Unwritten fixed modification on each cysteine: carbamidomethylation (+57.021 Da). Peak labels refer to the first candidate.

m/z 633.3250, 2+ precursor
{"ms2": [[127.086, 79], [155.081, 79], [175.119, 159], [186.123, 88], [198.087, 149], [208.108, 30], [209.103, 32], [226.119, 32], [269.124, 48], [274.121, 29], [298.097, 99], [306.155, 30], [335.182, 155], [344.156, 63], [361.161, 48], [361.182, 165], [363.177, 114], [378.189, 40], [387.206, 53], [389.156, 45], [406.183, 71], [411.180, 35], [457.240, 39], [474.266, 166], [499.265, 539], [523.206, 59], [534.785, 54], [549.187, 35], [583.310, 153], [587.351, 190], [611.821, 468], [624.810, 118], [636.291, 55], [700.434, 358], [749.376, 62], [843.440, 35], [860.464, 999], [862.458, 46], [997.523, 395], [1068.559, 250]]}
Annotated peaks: 175.119 is y1, 361.182 is y3, 474.266 is y4, 587.351 is y5, 700.434 is y6, 860.464 is y7, 997.523 is y8, 499.265 is y8^2+, 1068.559 is y9, 534.785 is y9^2+, 583.310 is y10^2+, 198.087 is b2, 269.124 is b3, 406.183 is b4, 344.156 is y3-NH3, 457.240 is y4-NH3, 843.440 is y7-NH3, 378.189 is a4, 624.810 is p-NH3^2+, 209.103 is internal AH, 274.121 is internal CL, 298.097 is internal HC, 306.155 is internal PAH, 387.206 is internal CLL, 411.180 is internal HCL
Proposed sequence: [Carbamyl]-GPAHCLLLGER
Chance of being right: 0.99
Modified residues: carbamylation on the N-terminus
Formula: C53H88N18O16S
Calculated mass: 1264.6346 Da
Mass error: +0.6 ppm
Share of listed intensity explained: 75%
Cleavages seen: 9 of 10
From protein: Nicotinate-nucleotide pyrophosphorylase [carboxylating] (QPRT, Q15274)
Position in protein: 92-102
Residues whose order the peaks leave open: G9-E10

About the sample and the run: Sample source (organism): Homo sapiens. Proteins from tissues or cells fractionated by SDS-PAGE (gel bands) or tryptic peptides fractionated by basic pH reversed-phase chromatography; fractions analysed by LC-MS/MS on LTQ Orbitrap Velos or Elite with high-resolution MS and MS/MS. Sample details: clinical group: histologically normal; time: fetal; material: testis; extract: basic reversed-phase peptide fractionation; method: basic reversed-phase fractionation, LTQ Orbitrap Elite; fraction: 09. Cleavage enzyme: trypsin. Method used for fragmentation: HCD.